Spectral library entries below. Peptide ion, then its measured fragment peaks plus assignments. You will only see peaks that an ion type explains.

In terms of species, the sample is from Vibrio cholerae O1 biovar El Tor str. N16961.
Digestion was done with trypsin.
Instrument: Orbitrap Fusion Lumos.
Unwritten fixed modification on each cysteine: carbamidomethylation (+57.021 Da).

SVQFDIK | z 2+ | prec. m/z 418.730
101.07 52 (imm(Q))
120.08 118 (imm(F))
129.10 74 (y1-H2O)
130.09 46 (y1-NH3)
147.11 145 (y1)
159.11 1000 (a2)
187.11 127 (b2)
228.13 17 (int(VQ))
242.19 26 (y2-H2O)
248.14 18 (int(QF-CO))
260.20 250 (y2)
263.10 24 (int(FD))
276.13 32 (int(QF))
315.17 18 (b3)
316.67 18 (y5-H2O 2+)
375.22 83 (y3)
391.16 119 (int(QFD))
504.24 33 (int(QFDI))
522.29 107 (y4)
632.34 128 (y5-H2O)
633.33 218 (y5-NH3)
650.35 204 (y5)
Match probability: 99%

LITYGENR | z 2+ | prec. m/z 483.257
102.05 258 (imm(E))
129.11 188 (imm(R))
136.08 715 (imm(Y))
175.12 919 (y1)
199.18 626 (a2)
370.17 164 (y6 2+)
475.23 200 (y4)
638.30 161 (y5)
739.34 1000 (y6)
Match probability: 95%

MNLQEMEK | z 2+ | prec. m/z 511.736
101.07 59 (imm(Q))
104.05 1000 (imm(M))
129.10 259 (y1-H2O)
130.09 137 (y1-NH3)
147.11 276 (y1)
200.14 99 (int(NL-CO))
218.10 77 (a2)
228.13 60 (int(NL))
229.06 244 (b2-NH3)
242.15 99 (int(LQ))
246.09 698 (b2)
258.11 98 (int(QE))
258.15 162 (y2-H2O)
261.09 61 (int(EM))
276.15 151 (y2)
342.15 63 (b3-NH3)
359.18 184 (b3)
371.19 122 (int(LQE))
407.20 292 (y3)
470.21 56 (b4-NH3)
485.24 103 (int(NLQE))
518.23 159 (y4-H2O)
536.24 477 (y4)
646.29 149 (y5-H2O)
647.27 344 (y5-NH3)
664.30 458 (y5)
777.38 930 (y6)
874.40 332 (y7-NH3)
891.42 879 (y7)
Match probability: 99%

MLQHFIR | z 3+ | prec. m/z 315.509
101.07 46 (imm(Q))
104.05 466 (imm(M))
110.07 498 (imm(H))
112.09 33 (imm(R-NH3))
120.08 241 (imm(F))
158.09 80 (y1-NH3)
175.12 574 (y1)
217.14 188 (a2)
218.14 36 (y3 2+)
233.17 153 (int(FI-CO))
242.15 51 (int(LQ))
257.14 109 (int(HF-CO))
261.16 51 (int(FI))
271.18 89 (y2-NH3)
285.13 180 (int(HF))
286.67 402 (y4 2+)
288.20 412 (y2)
342.19 270 (y5-NH3 2+)
379.21 34 (int(LQH))
398.22 38 (int(HFI))
418.25 81 (y3-NH3)
435.27 1000 (y3)
555.31 94 (y4-NH3)
572.33 678 (y4)
683.36 132 (y5-NH3)
700.39 136 (y5)
Match probability: 99%

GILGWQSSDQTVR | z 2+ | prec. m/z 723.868
143.12 345 (a2)
159.09 317 (imm(W))
171.11 255 (b2)
173.13 563 (int(TV-CO))
175.12 173 (y1)
201.12 312 (int(TV))
244.11 150 (int(GW))
284.20 60 (b3)
315.14 79 (int(WQ))
341.22 99 (b4)
357.19 75 (int(LGW))
375.24 74 (y3)
451.72 62 (y8-H2O 2+)
503.29 245 (y4)
618.32 93 (y5)
705.35 264 (y6)
792.39 1000 (y7)
902.43 136 (y8-H2O)
903.42 345 (y8-NH3)
920.44 783 (y8)
1106.52 279 (y9)
1146.53 63 (y10-NH3)
1163.55 735 (y10)
1276.63 127 (y11)
Match probability: 99%

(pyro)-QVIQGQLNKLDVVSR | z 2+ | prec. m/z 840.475
101.07 717 (imm(Q))
175.12 1000 (y1)
183.11 323 (a2)
245.13 349 (y2-NH3)
262.15 603 (y2)
460.29 426 (y4)
575.31 320 (y5)
670.37 449 (y12-NH3 2+)
688.40 348 (y6)
816.49 308 (y7)
930.54 846 (y8)
1043.62 748 (y9)
1228.70 603 (y11)
Match probability: 99%